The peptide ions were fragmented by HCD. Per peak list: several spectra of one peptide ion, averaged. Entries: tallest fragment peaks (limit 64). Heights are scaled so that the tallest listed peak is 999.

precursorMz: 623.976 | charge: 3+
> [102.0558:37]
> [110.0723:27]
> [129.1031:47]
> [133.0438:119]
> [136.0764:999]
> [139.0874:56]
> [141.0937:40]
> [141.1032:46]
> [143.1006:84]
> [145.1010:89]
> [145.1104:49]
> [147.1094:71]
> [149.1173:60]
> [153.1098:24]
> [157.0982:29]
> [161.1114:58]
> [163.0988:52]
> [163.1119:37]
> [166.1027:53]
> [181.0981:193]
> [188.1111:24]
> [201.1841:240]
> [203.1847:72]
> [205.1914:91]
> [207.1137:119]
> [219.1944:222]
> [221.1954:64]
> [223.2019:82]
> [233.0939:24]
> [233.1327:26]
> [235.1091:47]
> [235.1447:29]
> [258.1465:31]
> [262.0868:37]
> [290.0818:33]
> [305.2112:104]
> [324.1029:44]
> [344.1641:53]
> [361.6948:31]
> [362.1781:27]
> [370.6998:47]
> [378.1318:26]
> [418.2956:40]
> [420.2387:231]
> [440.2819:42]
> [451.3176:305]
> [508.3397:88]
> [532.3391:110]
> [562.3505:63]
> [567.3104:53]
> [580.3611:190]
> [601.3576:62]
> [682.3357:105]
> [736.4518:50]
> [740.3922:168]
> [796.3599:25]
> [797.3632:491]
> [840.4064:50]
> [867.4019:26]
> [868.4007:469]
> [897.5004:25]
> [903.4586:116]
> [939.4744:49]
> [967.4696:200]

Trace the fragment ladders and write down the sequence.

Precursor at m/z 623.976 and 3+, hence neutral mass 1868.906 Da.

y series | from C-terminus | start H2O + H+ (19.018):
y1 451.3176: +432.2998 = K(+304.21)
y2 580.3611: +129.0435 = E
y? 740.3922: +160.0311 = a mass that would fit C + G
y? 903.4586: +163.0664 = Y
Mass difference, last y ion to MH+: 966.45 = an unread stretch

b ions read from the N-terminal end; the starting point is a proton (1.007):
b1 420.2387: +419.2314 = D with the terminal +304.21
b2 567.3104: +147.0717 = F
b3 682.3357: +115.0253 = D
b4 797.3632: +115.0275 = D
b5 868.4007: +71.0375 = A
b6 967.4696: +99.0689 = V

Sequence with mass gaps: [iTRAQ8plex]-DFDDAVY[160.0311]EK[iTRAQ8plex].

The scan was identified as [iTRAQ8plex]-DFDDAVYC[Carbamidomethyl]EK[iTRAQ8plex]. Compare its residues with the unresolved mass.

- C[Carbamidomethyl]: calculated 160.031, observed 160.0311
Its calculated mass is 1868.908 Da, and the precursor gives 1868.906.

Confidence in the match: firm, 99%
Marked peaks:
imm. E	102.0558
imm. C(cam)	133.0438
imm. Y	136.0764
int C[Carbamidomethyl]E-CO	262.0868
int C[Carbamidomethyl]E	290.0818
intact tag	305.2112
int YC[Carbamidomethyl]	324.1029
y_3-H2O++	361.6948
y_3++	370.6998
int FDD	378.1318
b_1	420.2387
y_1	451.3176
y_2-H2O	562.3505
b_2	567.3104
y_2	580.3611
b_3	682.3357
y_3	740.3922
b_4	797.3632
a_5	840.4064
b_5	868.4007
y_4	903.4586
a_6	939.4744
b_6	967.4696